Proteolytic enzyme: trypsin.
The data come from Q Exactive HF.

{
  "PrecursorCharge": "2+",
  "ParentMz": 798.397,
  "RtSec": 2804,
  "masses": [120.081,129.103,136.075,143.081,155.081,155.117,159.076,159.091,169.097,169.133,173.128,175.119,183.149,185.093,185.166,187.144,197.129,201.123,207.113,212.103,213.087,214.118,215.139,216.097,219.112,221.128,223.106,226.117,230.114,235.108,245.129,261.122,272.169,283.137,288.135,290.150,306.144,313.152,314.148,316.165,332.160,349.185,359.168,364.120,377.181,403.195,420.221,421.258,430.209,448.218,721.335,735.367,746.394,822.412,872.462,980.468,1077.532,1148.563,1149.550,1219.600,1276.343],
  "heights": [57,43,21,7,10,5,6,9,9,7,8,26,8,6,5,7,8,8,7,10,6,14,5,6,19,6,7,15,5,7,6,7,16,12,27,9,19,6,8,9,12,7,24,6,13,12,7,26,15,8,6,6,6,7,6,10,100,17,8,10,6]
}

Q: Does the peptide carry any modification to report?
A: No.

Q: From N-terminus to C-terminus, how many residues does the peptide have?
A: The peptide is 16 residues long.

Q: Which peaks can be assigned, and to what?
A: 175.119 = y1 | 421.258 = y3 | 735.367 = y6 | 822.412 = y7 | 980.468 = y9 | 1077.532 = y10 | 1148.563 = y11 | 1219.600 = y12 | 159.076 = b2 | 306.144 = b3 | 377.181 = b4 | 448.218 = b5 | 288.135 = b3-H2O | 359.168 = b4-H2O | 430.209 = b5-H2O | 349.185 = a4 | 420.221 = a5 | 143.081 = internal AA | 155.081 = internal PG | 169.097 = internal AP | 207.113 = internal SF-CO | 214.118 = internal AAA | 219.112 = internal FA | 226.117 = internal APG | 235.108 = internal SF | 290.150 = internal FAA | 120.081 = immonium F

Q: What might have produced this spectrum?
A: {"ASFAAAPGTSAQDFVR": "99%"}

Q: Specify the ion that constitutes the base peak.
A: The annotation at m/z 1077.532 is y10, which stands for the last 10 residues (PGTSAQDFVR), charge 1+.

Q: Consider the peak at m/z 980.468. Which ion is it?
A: The ion y9 accounts for m/z 980.468: the last 9 residues (GTSAQDFVR), charge 1+.

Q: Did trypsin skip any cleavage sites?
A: There are none.

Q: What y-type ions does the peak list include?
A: y1, y3, y6, y7, y9, y10, y11 and y12.